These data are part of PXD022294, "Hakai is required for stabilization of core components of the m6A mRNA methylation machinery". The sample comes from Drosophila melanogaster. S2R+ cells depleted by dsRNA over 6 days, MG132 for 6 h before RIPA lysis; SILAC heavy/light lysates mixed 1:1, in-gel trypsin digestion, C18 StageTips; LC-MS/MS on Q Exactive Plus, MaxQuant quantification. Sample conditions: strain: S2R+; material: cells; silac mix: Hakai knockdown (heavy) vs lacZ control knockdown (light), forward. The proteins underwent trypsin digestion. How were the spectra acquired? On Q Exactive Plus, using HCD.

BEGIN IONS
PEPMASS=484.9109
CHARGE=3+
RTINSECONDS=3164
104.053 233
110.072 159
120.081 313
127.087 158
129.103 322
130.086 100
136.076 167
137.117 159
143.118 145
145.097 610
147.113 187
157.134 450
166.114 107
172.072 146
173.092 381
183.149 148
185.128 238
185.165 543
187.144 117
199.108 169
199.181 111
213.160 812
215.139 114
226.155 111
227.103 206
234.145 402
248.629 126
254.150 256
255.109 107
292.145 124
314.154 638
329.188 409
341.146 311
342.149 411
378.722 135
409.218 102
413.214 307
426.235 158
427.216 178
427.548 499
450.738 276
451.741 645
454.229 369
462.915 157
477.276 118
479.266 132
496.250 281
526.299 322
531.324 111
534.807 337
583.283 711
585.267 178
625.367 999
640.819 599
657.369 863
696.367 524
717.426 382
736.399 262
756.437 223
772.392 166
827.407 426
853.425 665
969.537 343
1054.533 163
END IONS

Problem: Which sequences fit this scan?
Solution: ATPENIMLSSSHR[Label:13C(6)15N(4)], 99%

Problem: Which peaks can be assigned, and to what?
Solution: 583.28 y5 | 145.10 a2 | 640.82 y11^2 | 696.37 y6 | 427.55 y11^3 | 827.41 y7 | 173.09 b2 | 454.23 internal PENI | 341.15 internal PEN | 496.25 y4 | 185.13 y1 | 104.05 imm(M) | 585.27 internal PENIM | 1054.53 y9 | 110.07 imm(H) | 248.63 y4^2 | 292.15 y5^2 | 409.22 y3